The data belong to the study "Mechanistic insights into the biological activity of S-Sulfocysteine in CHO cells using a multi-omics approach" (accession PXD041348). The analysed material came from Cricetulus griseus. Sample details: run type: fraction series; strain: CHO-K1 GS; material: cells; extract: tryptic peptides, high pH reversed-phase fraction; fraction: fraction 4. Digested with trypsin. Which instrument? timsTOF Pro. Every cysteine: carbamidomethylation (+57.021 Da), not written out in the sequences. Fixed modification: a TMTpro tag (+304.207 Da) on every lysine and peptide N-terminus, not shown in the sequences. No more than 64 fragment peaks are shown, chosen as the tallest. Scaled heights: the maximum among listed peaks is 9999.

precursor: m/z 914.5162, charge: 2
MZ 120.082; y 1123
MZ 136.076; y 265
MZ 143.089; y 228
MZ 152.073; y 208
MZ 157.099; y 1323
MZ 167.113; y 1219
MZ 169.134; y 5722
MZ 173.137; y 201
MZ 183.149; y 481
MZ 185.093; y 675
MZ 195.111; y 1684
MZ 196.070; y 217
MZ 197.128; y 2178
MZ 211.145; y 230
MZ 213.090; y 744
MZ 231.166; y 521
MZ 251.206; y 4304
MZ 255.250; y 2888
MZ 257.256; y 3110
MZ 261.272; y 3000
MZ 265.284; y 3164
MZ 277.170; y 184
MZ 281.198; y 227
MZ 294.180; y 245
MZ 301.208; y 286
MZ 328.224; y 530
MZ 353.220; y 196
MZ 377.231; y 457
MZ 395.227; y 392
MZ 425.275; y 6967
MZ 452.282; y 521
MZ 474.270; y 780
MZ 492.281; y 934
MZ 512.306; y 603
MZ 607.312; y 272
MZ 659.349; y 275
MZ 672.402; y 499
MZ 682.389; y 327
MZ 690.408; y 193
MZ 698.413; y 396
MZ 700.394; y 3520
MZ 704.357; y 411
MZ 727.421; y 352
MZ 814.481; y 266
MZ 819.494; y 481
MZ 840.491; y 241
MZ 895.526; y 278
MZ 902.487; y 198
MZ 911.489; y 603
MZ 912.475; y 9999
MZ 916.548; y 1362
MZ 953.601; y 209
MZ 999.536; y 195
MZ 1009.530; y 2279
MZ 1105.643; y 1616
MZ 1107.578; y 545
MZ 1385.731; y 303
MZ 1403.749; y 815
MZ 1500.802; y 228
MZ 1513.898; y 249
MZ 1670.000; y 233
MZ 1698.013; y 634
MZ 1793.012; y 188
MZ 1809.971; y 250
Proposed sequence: FTFPDPPPLSPPVL (prob. 99%)
Elemental formula: C84[13C]7H135N15[15N]2O22
Monoisotopic mass: 1827.0143 Da
Error: +1.9 ppm
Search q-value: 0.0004
Measured neutral mass: 1827.018 Da
Termini: one end was not made by the enzyme
Stretches of unproven order: T2-F3, P4-D5, P7-L9, P12-L14
Ions assigned:
b(5): 912.475
y(4): 425.275
internal PV-CO: 169.134
b(3): 700.394
b(6): 1009.530
internal PV: 197.128
internal PP: 195.111
y(9): 916.548
imm F: 120.082
internal PPPLS: 492.281
b(10): 1403.749
internal SP: 185.093
y(5): 512.306
y(3): 328.224
b(1): 452.282
a(3): 672.402
internal PL-CO: 183.149
y(8): 819.494
internal PPLS: 395.227
b(3)-H2O: 682.389
b(10)-H2O: 1385.731
internal PPV: 294.180
internal PL: 211.145
b(11): 1500.802